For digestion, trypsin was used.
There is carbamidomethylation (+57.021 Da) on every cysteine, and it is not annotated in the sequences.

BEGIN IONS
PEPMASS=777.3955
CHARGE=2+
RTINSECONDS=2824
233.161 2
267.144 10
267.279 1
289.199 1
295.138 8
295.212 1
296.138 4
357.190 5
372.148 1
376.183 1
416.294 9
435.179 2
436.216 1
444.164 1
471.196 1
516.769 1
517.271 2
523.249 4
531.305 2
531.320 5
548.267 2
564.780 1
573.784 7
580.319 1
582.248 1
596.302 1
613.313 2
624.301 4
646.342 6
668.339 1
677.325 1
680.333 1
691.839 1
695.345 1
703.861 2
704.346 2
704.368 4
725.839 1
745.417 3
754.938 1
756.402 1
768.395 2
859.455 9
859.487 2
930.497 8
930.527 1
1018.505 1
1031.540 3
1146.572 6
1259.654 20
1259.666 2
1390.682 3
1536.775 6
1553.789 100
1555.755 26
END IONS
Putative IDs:
1) FFIDTANVDDIRK, 0.99
Modifications: none; Formula: C70H108N18O22; Monoisotopic mass: 1552.7886 Da; Mass error: -7.8 ppm; Explained intensity: 72%; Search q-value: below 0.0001; Order not fixed by the main ion series: I11-R12
Assigned peaks: precursor 1553.789, y(11) 1259.654, a(2) 267.144, y(7) 859.455, y(3) 416.294, y(8) 930.497, b(2) 295.138, y(10)++ 573.784, y(10) 1146.572, y(5) 646.342, y(4) 531.320, b(4) 523.249, b(5) 624.301, y(6) 745.417, y(9) 1031.540, b(12)-NH3 1390.682, b(12)++ 704.346, precursor-H2O++ 768.395, y(12)++ 703.861, int. FID 376.183, b(6)-H2O 677.325, b(6) 695.345, y(10)-H2O++ 564.780, a(5) 596.302